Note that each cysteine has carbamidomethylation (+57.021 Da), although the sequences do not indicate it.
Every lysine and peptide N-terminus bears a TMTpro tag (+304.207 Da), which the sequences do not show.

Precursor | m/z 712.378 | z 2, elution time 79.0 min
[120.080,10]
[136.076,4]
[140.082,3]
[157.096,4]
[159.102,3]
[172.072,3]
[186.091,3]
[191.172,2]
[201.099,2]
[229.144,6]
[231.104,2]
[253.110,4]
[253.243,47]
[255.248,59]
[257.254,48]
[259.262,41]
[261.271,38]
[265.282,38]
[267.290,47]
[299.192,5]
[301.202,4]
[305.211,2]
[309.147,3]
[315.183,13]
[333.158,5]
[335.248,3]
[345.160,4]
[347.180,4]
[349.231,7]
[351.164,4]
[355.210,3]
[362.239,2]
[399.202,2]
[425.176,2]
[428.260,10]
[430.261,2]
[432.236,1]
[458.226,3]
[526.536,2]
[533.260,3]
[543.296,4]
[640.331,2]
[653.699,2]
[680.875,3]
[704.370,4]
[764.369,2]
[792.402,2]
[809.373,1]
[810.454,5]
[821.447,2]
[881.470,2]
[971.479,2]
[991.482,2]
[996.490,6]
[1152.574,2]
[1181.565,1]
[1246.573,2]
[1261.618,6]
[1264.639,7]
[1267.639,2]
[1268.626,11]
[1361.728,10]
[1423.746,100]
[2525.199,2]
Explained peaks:
- imm. F, 120.080
- cleaved tag, 305.211
- b1, 362.239
- y4, 428.260
- y5, 543.296
- b6, 881.470
- y9, 991.482
- b7, 996.490
- b9, 1152.574
- prec, 1423.746
Possible peptides:
- GAETFADGVPR [35%]
Neutral mass: 1422.741 Da

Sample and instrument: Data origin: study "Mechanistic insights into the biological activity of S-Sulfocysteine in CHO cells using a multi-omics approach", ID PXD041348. Sample origin: Cricetulus griseus. The sample: run type: fraction series; strain: CHO-K1 GS; material: cells; extract: tryptic peptides, high pH reversed-phase fraction; fraction: fraction 2. The proteins underwent trypsin digestion. Instrument of acquisition: timsTOF Pro.